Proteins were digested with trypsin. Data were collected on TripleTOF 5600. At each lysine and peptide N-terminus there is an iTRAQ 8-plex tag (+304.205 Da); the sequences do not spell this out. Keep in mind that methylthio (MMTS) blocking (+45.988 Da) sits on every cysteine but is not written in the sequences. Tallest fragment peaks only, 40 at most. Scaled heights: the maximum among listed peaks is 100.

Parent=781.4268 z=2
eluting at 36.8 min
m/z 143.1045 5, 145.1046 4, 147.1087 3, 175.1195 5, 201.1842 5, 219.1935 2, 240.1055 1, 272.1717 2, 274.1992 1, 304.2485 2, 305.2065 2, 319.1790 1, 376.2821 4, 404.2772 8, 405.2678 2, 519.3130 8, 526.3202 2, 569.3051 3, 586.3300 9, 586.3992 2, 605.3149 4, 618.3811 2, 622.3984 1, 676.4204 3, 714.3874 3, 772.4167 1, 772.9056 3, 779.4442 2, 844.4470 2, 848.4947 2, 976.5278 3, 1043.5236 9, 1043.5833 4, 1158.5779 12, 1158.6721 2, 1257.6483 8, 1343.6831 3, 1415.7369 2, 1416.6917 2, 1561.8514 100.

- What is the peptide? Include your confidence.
  VDVTEQPGLSGR
Match confidence: 0.99

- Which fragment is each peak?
  175.1195 is y1 | 376.2821 is a1 | 404.2772 is b1 | 519.3130 is b2 | 569.3051 is y6-NH3 | 586.3300 is y6 | 618.3811 is b3 | 714.3874 is y7 | 772.4167 is precursor-H2O++ | 772.9056 is precursor-NH3++ | 976.5278 is b6 | 1158.5779 is y11 | 1561.8514 is precursor